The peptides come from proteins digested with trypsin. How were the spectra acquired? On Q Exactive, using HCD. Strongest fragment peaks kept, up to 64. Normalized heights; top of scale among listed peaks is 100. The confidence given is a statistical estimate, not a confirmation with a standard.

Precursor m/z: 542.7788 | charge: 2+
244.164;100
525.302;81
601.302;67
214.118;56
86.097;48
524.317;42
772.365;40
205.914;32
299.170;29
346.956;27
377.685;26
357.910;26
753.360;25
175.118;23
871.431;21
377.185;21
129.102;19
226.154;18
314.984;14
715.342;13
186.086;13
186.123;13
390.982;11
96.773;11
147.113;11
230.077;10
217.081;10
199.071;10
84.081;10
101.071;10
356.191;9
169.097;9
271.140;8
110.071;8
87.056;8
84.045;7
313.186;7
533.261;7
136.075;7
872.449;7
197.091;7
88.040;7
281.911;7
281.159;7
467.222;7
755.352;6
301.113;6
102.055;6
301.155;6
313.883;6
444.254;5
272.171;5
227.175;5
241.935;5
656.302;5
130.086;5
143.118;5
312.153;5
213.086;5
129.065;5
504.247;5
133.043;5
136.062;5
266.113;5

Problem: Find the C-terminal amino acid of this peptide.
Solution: Arginine (R)

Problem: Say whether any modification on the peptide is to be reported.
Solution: The answer is no.

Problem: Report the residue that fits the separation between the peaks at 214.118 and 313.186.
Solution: The separation is 99.068, consistent with valine (V) at residue mass 99.068.

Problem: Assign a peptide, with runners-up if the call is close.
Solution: {"VNVGNPGSGQR": "very high"}

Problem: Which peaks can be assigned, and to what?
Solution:
ion	m/z
y(6)	601.302
b(2)	214.118
y(8)	772.365
y(8)-H2O^2+	377.685
y(1)	175.118
y(9)	871.431
y(7)	715.342
a(2)	186.123
Imm-Q	101.071
internal NVG	271.140
Imm-N	87.056
Imm-Q-NH3	84.045
b(3)	313.186
b(2)-NH3	197.091
b(5)-NH3	467.222
y(6)^2+	301.155
y(5)	504.247

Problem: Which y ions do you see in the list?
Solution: y1, y5, y6, y7, y8 and y9.

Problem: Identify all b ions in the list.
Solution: b2 and b3.

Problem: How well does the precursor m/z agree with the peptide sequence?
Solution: The calculated m/z comes out at 542.7783, for an error of +0.9 ppm.